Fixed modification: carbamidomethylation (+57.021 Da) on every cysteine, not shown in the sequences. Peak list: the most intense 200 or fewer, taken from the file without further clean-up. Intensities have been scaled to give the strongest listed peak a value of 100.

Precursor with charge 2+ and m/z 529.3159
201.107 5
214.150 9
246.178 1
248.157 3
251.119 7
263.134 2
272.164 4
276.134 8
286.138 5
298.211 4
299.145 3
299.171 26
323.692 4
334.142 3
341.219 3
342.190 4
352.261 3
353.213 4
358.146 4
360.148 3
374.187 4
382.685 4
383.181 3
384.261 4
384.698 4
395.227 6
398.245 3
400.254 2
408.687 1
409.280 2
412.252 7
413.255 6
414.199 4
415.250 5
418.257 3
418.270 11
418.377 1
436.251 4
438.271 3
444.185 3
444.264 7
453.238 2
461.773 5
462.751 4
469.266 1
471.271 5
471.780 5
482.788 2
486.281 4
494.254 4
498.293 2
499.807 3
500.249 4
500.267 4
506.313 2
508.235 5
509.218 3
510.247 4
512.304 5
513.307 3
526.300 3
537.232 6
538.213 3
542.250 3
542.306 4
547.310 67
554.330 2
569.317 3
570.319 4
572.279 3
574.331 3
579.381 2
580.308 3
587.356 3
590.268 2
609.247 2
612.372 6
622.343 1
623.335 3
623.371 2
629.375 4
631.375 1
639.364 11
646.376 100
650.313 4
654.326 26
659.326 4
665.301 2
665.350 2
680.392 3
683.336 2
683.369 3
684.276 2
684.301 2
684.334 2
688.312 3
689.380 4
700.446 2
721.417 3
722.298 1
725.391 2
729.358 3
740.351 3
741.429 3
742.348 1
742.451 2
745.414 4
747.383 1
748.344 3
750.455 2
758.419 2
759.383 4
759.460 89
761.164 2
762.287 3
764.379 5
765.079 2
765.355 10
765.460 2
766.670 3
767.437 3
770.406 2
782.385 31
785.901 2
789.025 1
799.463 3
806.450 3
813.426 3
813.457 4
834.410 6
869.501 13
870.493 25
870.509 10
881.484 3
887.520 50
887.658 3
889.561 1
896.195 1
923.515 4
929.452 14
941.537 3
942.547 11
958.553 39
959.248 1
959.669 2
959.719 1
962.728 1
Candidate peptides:
1. VAQLVEGLTK, probability 99%
Modified residues: none | Molecular formula: C47H84N12O15 | Monoisotopic mass: 1056.6179 Da | Precursor error: -0.6 ppm | Share of listed intensity explained: 51% | Backbone bonds with an ion: 7 of 9 | Observed mass: 1056.617 Da | Order not fixed by the main ion series: G7-L8, T9-K10
Labelled peaks: 248.16 -> y2, 286.14 -> internal VEG, 299.17 -> b3, 323.69 -> y6++, 341.22 -> internal QLV, 384.26 -> a4, 395.23 -> b4-NH3, 400.25 -> y4-H2O, 412.25 -> b4, 418.27 -> y4, 444.26 -> y8++, 471.27 -> y9-NH3++, 547.31 -> y5, 623.34 -> b6-NH3, 646.38 -> y6, 759.46 -> y7, 869.50 -> y8-H2O, 870.49 -> y8-NH3, 870.51 -> y8-H2O isotope, 887.52 -> y8, 941.54 -> y9-NH3, 958.55 -> y9

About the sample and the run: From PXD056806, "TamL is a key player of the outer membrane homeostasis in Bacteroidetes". The sample originates from Flavobacterium johnsoniae. The sample: medium: CYE medium. Cleaved with trypsin. The instrument in this experiment was timsTOF Pro.